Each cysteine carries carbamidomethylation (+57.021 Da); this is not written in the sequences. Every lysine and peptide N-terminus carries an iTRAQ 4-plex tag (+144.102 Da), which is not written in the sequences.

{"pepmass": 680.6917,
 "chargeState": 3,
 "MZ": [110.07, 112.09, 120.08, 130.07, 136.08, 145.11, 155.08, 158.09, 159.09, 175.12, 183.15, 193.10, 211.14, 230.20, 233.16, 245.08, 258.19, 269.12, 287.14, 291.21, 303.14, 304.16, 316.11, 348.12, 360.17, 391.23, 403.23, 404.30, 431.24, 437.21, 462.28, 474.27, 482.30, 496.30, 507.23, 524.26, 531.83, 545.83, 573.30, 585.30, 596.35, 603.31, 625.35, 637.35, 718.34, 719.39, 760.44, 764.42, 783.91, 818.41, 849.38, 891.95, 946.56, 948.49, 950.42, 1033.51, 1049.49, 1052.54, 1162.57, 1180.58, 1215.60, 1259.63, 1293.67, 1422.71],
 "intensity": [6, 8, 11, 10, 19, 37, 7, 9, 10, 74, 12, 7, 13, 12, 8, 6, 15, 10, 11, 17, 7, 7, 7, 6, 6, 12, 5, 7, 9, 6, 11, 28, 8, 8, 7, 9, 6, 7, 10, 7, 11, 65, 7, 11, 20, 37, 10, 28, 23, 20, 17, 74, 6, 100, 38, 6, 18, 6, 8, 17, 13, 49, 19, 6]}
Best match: LFGYRPLVTMDEAVER
Confidence: 99%
Formula: C89[13C]3H146N23[15N]O26S | Mass error: -4.9 ppm | Backbone bonds with an ion: 15 of 15 | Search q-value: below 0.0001 | Protein match: Sterol-4-alpha-carboxylate 3-dehydrogenase, decarboxylating (Nsdhl, Q9R1J0) | Protein's organism: Mus musculus | Measured neutral mass: 2039.053 Da | Order not fixed by the main ion series: none
Annotated peaks: 891.95 (y15++) | 175.12 (y1) | 603.31 (y5) | 1259.63 (y11) | 950.42 (y8) | 145.11 (cleaved tag) | 719.39 (b11++) | 474.27 (y4) | 764.42 (b5-NH3) | 783.91 (b12++) | 718.34 (y6) | 818.41 (y14++) | 136.08 (Imm-Y) | 1049.49 (y9) | 849.38 (y7) | 258.19 (b1) | 211.14 (internal PL) | 183.15 (internal PL-CO) | 230.20 (a1) | 391.23 (b5++) | 287.14 (y2-NH3) | 462.28 (b3) | 596.35 (b9++) | 120.08 (Imm-F) | 158.09 (y1-NH3) | 524.26 (internal FGYR) | 431.24 (b6-NH3++) | 496.30 (b7++) | 1162.57 (y10) | 112.09 (Imm-R-NH3) | 625.35 (b4) | 316.11 (internal DEA) | 545.83 (b8++) | 304.16 (y2) | 585.30 (y5-H2O) | 245.08 (internal DE) | 348.12 (internal TMD) | 403.23 (y3)

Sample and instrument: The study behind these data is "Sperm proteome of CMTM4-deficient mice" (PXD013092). The sample was prepared from Mus musculus. The sample: material: sperm; itraq mix: Cmtm4 knockout and wild type. Protease used: trypsin. Spectra from Q Exactive.